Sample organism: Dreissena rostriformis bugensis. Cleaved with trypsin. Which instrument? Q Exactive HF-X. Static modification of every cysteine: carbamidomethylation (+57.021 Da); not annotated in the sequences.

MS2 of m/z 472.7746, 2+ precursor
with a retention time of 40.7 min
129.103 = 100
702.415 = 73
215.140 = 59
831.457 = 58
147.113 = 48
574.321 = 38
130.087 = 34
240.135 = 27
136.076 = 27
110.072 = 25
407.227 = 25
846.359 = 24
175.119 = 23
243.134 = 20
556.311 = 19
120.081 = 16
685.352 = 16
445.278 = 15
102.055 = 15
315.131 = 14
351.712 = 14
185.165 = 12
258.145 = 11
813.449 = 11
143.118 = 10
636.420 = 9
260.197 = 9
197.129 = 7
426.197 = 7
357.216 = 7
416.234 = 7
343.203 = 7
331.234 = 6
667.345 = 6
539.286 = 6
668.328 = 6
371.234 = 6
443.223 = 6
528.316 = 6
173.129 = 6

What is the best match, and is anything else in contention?
IEKENALK (confidence 99%)

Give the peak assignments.
m/z 102.055: Imm-E
m/z 129.103: y1-H2O
m/z 130.087: y1-NH3
m/z 147.113: y1
m/z 215.140: a2
m/z 240.135: internal-EK-H2O
m/z 243.134: b2
m/z 258.145: internal-EK
m/z 260.197: y2
m/z 315.131: internal-ENA
m/z 331.234: y3
m/z 351.712: y6 2+
m/z 407.227: y7-H2O 2+
m/z 416.234: y7 2+
m/z 443.223: internal-KENA
m/z 445.278: y4
m/z 556.311: y5-H2O
m/z 574.321: y5
m/z 667.345: b6-H2O
m/z 668.328: b6-NH3
m/z 685.352: b6
m/z 702.415: y6
m/z 813.449: y7-H2O
m/z 831.457: y7

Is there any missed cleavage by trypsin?
Missed sites: 1, after K3.

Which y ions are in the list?
y1, y2, y3, y4, y5, y6 and y7.

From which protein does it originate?
Fumarylacetoacetase-like C-terminal domain-containing protein (DPMN_010756, A0A9D4MZA8, Dreissena polymorpha), residues 42 to 49; it is shared, with other genes numbering 1.

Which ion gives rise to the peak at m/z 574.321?
m/z 574.321 is labelled y5, which refers to the last 5 residues (ENALK), charge 1+.